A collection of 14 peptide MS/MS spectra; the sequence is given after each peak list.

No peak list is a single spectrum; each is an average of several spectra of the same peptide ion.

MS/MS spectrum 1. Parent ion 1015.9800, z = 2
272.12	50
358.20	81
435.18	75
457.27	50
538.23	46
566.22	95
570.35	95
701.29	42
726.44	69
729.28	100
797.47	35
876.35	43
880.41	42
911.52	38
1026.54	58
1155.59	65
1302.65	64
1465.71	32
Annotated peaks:
272.12: b3
358.20: y3
435.18: b4
457.27: y4
538.23: a5
566.22: b5
570.35: y5
701.29: a6
726.44: y7
729.28: b6
797.47: y8
876.35: b7
880.41: y15^2
911.52: y9
1026.54: y10
1155.59: y11
1302.65: y12
1465.71: y13
Peptide: DGVYMYFEDNAGVIVNPK, probability 99%
Modifications: none
Chemical formula: C92H135N21O29S

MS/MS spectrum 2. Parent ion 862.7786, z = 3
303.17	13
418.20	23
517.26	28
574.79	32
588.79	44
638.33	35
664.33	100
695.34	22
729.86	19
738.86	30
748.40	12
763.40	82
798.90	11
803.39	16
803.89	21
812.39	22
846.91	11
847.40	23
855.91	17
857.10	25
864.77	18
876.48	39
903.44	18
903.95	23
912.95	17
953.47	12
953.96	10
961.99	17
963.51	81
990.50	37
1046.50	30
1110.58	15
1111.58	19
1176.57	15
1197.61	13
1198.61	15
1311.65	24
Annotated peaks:
303.17: y2
418.20: y3
517.26: y4
588.79: b11^2
638.33: b12^2
664.33: y5
695.34: b13^2
729.86: b14-18^2
738.86: b14^2
748.40: b7
763.40: y6
798.90: y13^2
803.39: b15-18^2
803.89: b15-17^2
812.39: b15^2
846.91: b16-18^2
847.40: b16-17^2
855.91: b16^2
857.10: parent-17^3
903.44: b17-18^2
903.95: b17-17^2
953.47: b18-17^2
953.96: b18-17^2 13C
961.99: b18^2
963.51: y8
990.50: b10
1110.58: y9
1111.58: y9 13C
1176.57: b11
1197.61: y10
1198.61: y10 13C
1311.65: y11
Peptide: AQGLHIQAGNWVNSFSLVFVDQR, probability 99%
Modifications: none
Chemical formula: C117H176N34O33

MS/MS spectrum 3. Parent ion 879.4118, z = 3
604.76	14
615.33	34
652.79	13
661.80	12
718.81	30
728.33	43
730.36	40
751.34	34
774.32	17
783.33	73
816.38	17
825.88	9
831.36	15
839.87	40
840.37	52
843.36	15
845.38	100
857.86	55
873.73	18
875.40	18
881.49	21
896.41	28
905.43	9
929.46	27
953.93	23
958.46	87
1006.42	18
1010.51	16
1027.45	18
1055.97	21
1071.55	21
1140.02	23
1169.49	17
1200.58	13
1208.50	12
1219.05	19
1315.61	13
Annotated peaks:
604.76: b12^2
615.33: y5
652.79: b13-17^2
718.81: b14^2
730.36: y6
774.32: b15-18^2
783.33: b15^2
831.36: b16-17^2
839.87: b16^2
840.37: b16^2 13C
845.38: y7
873.73: parent-17^3
896.41: b17^2
953.93: b18^2
958.46: y8
1055.97: y18^2
1071.55: y9
1140.02: y20^2
1200.58: y10
1208.50: b12
1219.05: y22^2
1315.61: y11
Peptide: AQSAPASHDEVDLDELLDDPELEK, probability 90%
Modifications: none
Chemical formula: C111H174N28O46

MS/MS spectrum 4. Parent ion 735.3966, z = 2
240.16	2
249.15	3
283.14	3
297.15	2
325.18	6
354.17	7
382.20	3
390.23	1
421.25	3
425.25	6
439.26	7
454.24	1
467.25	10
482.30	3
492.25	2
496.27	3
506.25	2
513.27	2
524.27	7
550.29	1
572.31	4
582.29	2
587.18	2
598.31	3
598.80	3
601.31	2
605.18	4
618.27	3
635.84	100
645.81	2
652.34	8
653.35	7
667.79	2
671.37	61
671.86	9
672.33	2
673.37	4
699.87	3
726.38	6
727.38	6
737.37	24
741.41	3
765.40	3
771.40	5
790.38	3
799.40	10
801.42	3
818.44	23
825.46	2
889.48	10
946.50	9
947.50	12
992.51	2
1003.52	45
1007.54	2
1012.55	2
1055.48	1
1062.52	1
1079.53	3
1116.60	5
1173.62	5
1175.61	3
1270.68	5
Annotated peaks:
283.14: int(GAPG)
297.15: b4
325.18: int(PGLG)
354.17: b5
382.20: int(PGLGG)
439.26: a6
467.25: b6
496.27: a7
506.25: b7-18
524.27: b7
550.29: y12-17^2
635.84: y14^2
652.34: b9
653.35: y7-18
671.37: y7
699.87: y16^2
726.38: parent-18^2
771.40: a10
799.40: b10
801.42: y8-17
818.44: y8
889.48: y9
946.50: y10
1003.52: y11
1116.60: y12
1173.62: y13
1270.68: y14
Peptide: AGAPGLGGAFPSAAVAR, probability 99%
Modifications: none
Chemical formula: C65H104N20O19

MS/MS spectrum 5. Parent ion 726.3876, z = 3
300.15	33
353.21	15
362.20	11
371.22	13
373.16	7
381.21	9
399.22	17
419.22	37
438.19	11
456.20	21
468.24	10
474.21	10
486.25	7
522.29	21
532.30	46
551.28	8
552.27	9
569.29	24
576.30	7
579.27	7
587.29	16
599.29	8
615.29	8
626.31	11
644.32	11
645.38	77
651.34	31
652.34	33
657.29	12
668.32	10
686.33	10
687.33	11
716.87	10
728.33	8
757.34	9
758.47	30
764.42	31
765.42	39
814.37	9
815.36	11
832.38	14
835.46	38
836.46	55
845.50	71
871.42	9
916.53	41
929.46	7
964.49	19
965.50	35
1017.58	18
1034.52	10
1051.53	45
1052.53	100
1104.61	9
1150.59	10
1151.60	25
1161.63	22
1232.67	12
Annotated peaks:
362.20: y4
371.22: y8-17^2
373.16: b4
419.22: y5
456.20: b5-18
474.21: b5
532.30: y6
569.29: b6-18
587.29: b6
626.31: b7-18
644.32: b7
645.38: y7
757.34: b8-18
758.47: y8
814.37: b9-18
832.38: b9
845.50: y9
916.53: y10
1017.58: y11
1104.61: y12
1161.63: y13
1232.67: y14
Peptide: ADVSTIGMGIAGSTASIILGGGTK, probability 99%
Modifications: none
Chemical formula: C92H161N25O33S

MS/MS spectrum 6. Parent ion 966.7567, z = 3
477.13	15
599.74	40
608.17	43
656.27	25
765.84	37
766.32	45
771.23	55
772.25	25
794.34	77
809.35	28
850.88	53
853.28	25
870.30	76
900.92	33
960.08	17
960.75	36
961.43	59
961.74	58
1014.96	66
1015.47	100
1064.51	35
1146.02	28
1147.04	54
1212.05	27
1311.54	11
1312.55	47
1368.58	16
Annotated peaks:
477.13: b4
608.17: b5
765.84: y14^2
771.23: b6
772.25: b6 13C
794.34: y15^2
850.88: y16^2
853.28: b7-17
870.30: b7
960.75: parent-18^3
1014.96: y19^2
1015.47: y19^2 13C
1064.51: y20^2
1146.02: y21^2
1311.54: b11
1368.58: b12
Peptide: C[Carbamidomethyl]SDNMYVTQVIGPGEEASPDSHETFK, probability 90%
Modifications: carbamidomethylation on C1
Chemical formula: C122H184N32O46S2

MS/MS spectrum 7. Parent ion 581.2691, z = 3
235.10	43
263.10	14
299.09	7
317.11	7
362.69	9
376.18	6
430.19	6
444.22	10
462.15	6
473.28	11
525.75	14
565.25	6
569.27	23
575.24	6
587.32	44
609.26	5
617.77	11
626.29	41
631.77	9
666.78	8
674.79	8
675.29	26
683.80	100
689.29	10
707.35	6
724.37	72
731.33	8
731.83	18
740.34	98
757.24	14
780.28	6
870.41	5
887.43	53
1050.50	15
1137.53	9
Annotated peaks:
235.10: a2
263.10: b2
299.09: int(DNS-18)
317.11: int(DNS)
362.69: y6^2
376.18: b3
430.19: int(LDNS)
444.22: y7^2
473.28: y4
525.75: y8^2
569.27: y9^2
587.32: y5
617.77: y10-17^2
626.29: y10^2
674.79: y11-18^2
675.29: y11-17^2
683.80: y11^2
707.35: y6-17
724.37: y6
731.33: y12-18^2
731.83: y12-17^2
740.34: y12^2
870.41: y7-17
887.43: y7
1050.50: y8
1137.53: y9
Peptide: DFLDNSYYHNNLAR, probability 99%
Modifications: none
Chemical formula: C77H108N22O25

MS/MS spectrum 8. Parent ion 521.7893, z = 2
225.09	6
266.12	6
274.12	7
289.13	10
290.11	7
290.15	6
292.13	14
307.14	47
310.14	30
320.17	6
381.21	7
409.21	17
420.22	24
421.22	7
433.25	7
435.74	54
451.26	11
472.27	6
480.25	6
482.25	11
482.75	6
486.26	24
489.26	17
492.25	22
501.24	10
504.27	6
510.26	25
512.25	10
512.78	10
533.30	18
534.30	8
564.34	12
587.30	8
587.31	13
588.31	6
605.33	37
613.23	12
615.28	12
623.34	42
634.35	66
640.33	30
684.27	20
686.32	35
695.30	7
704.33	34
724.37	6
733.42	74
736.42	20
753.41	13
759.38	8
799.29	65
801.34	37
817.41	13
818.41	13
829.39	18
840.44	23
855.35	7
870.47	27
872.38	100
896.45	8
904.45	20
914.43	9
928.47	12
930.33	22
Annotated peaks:
289.13: y2-18
290.11: y2-17
292.13: b3-18
307.14: y2
310.14: b3
381.21: a4
409.21: b4
420.22: y3
421.22: y3 13C
435.74: y7^2
451.26: int(HVTL)
486.26: y8^2
492.25: b5-18
510.26: b5
512.78: parent-18^2
533.30: y4
605.33: b6-18
623.34: b6
634.35: y5
733.42: y6
736.42: b7
870.47: y7
896.45: b8
Peptide: ATHVTLIC[Carbamidomethyl]K, probability 99%
Modifications: carbamidomethylation on C8
Chemical formula: C45H79N13O13S

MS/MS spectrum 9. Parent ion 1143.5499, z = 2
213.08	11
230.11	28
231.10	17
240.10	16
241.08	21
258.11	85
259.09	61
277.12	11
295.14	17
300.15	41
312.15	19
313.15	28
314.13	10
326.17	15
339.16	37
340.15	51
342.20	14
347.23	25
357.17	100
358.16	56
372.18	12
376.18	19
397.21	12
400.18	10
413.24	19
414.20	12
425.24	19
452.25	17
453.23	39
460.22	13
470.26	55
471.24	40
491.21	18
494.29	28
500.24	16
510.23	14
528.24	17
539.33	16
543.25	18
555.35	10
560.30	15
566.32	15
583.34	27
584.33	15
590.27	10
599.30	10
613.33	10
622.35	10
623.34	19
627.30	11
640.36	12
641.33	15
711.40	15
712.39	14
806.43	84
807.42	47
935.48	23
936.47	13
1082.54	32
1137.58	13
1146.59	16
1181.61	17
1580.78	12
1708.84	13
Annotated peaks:
300.15: b3
376.18: y4
413.24: b4
491.21: y5
560.30: b5
590.27: y6
Peptide: ADLLFVDNPVGTGFSYVDGGDK, probability 90%
Modifications: none
Chemical formula: C103H152N24O35

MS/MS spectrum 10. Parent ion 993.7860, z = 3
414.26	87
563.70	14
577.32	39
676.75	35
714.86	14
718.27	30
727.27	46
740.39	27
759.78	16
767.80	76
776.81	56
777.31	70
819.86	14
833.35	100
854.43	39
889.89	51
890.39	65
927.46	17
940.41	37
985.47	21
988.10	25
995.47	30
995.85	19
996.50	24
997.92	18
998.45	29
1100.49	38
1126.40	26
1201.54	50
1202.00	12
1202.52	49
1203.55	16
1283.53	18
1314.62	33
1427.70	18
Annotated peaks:
414.26: y4
563.70: b10^2
577.32: y5
676.75: b12^2
718.27: b13-18^2
727.27: b13^2
740.39: y6
767.80: b14-18^2
776.81: b14^2
777.31: b14^2 13C
833.35: b15^2
854.43: y7
889.89: b16^2
890.39: b16^2 13C
927.46: y16^2
940.41: b17^2
985.47: y8
988.10: parent-17^3
997.92: b18^2
1100.49: y9
1126.40: b10
1201.54: y10
1202.00: b21^2
1202.52: y10 13C
1283.53: b22^2
1314.62: y11
1427.70: y12
Peptide: C[Carbamidomethyl]QNHPAC[Carbamidomethyl]SGNPETVIITDMNYYPVAK, probability 90%
Modifications: carbamidomethylation on C1 and carbamidomethylation on C7
Chemical formula: C127H195N35O42S3

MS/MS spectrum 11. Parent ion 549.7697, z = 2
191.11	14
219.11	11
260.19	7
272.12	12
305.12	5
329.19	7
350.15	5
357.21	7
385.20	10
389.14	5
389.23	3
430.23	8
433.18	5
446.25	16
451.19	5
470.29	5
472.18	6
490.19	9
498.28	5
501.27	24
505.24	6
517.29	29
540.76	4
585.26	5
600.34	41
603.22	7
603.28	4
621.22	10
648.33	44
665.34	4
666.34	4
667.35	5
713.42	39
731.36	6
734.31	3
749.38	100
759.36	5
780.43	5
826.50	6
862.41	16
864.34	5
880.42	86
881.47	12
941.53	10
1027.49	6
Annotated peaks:
191.11: a2
219.11: b2
260.19: y2
350.15: b3
389.14: int(MAGE)
389.23: y3
433.18: b4-18
446.25: y4
451.19: b4
505.24: y9-18^2
517.29: y5
540.76: parent-18^2
648.33: y6
731.36: y7-18
749.38: y7
862.41: y8-18
880.42: y8
1027.49: y9
Peptide: AFMTMAGEIK, probability 99%
Modifications: none
Chemical formula: C48H79N11O14S2

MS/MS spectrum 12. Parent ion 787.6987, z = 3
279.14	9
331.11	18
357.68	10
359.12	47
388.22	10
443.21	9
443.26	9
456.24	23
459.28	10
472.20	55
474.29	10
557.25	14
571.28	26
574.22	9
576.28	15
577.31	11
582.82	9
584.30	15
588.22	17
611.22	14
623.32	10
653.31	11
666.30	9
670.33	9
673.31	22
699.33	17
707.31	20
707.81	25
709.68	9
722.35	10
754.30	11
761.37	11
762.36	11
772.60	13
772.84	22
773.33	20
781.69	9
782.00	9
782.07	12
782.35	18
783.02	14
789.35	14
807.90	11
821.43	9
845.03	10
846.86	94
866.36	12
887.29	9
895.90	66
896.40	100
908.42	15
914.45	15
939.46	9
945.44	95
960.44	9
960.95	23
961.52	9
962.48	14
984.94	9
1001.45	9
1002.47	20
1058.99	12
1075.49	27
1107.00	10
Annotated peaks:
359.12: b3
456.24: int(ENIV)
472.20: b4
653.31: b6-17
670.33: b6
699.33: y6
707.31: y12^2
707.81: y12^2 13C
772.84: y13^2
773.33: y13^2 13C
781.69: parent-18^3
782.00: parent-17^3
782.35: parent-17^3 13C
866.36: b15-18^2
895.90: y15^2
896.40: y15^2 13C
945.44: y16^2
1058.99: y18^2
Peptide: DENIVVFMYDDIAHSPENPR, probability 90%
Modifications: none
Chemical formula: C103H153N27O35S

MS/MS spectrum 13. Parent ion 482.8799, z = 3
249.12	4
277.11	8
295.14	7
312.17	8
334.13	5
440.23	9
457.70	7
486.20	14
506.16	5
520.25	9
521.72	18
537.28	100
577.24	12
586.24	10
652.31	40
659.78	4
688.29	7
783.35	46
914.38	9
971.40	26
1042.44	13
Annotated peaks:
249.12: int(FE-28)
277.11: int(FE)
312.17: y2
334.13: int(GFE)
440.23: y3
457.70: y7^2
486.20: y8^2
520.25: y4-17
521.72: y9^2
537.28: y4
577.24: y10-18^2
586.24: y10^2
652.31: y5
659.78: y11^2
688.29: y12^2
783.35: y6
914.38: y7
971.40: y8
1042.44: y9
Peptide: AGFEAGMMDPQHR, probability 99%
Modifications: none
Chemical formula: C60H91N19O19S2

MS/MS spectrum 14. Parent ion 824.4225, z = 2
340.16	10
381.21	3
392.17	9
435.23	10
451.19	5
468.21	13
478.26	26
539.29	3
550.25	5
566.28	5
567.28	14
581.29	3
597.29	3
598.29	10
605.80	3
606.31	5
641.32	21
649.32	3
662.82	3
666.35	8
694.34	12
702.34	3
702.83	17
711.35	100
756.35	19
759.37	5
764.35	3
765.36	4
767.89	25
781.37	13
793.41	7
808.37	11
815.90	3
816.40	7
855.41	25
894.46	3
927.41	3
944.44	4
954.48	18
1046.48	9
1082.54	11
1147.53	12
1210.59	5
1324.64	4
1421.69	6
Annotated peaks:
340.16: int(PNQ)
381.21: y3
468.21: int(PNQQ)
478.26: y4
566.28: b5
567.28: int(PNQQV)
605.80: y10^2
641.32: y5
662.82: y11^2
666.35: a6
694.34: b6
702.34: y12-18^2
702.83: y12-17^2
711.35: y12^2
756.35: y6
759.37: y13-17^2
767.89: y13^2
793.41: b7
815.90: parent-17^2
855.41: y7
954.48: y8
1082.54: y9
1210.59: y10
1324.64: y11
1421.69: y12
Peptide: [Acetyl]-ALPNQQVVDYPSFK, probability 99%
Modifications: acetylation on the N-terminus
Chemical formula: C76H114N18O23

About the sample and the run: The origin of the sample is Zea mays. Spectra were acquired by CID fragmentation.